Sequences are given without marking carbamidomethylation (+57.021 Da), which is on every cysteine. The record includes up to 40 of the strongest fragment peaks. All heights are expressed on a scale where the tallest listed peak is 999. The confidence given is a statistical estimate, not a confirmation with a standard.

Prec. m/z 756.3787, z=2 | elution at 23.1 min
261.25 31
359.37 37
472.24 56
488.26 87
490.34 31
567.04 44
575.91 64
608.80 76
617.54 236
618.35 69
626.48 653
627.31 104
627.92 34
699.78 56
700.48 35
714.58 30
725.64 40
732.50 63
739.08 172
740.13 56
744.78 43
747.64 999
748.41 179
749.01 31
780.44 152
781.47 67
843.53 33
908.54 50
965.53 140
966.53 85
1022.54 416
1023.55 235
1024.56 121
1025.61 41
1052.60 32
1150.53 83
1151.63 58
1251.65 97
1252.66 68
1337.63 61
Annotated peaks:
- 359.37: y3 +ALR
- 488.26: y4 +E
- 780.44: y6 +YE
- 908.54: y7 +Q
- 965.53: y8 +G
- 1022.54: y9 +G
- 1150.53: y10 +Q
- 575.91: y10^2
- 1251.65: y11 +T
- 626.48: y11^2
- 261.25: b2 +LF
- 490.34: b4 +TQ
- 732.50: b7 +GGQ
- 1024.56: b9 +YE
- 1337.63: b12 +EAL
- 472.24: b4-H2O
- 617.54: y11-H2O^2 or y5
- 747.64: precursor-H2O^2
- 781.47: y6+i
- 966.53: y8+i
- 1023.55: y9+i
- 1025.61: b9+i
- 1151.63: y10+i
- 1252.66: y11+i
Best candidate: LFTQGGQYEEALR [near certain, 99%]
Error: +0.8 ppm
Matched intensity: 79%
Protein match: Tetratricopeptide_repeat_-_putative (LINF_210010900, A0A6L0XCD5)
Position in protein: 838-850
Order not shown by the fragments: L1-F2, Y8-E9, A11-L12

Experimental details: Sample organism: Leishmania infantum. Sample details: material: promastigote cells; genotype: parental Cas9 T7 (untagged control); treatment: anti-myc pull-down, no bait (control); extract: anti-myc immunoprecipitate, on-bead tryptic digest. The proteins had been digested by trypsin. MS2 spectra: CID, acquired on LTQ Orbitrap Velos. MS2 resolution: low (0.5 m/z tolerance).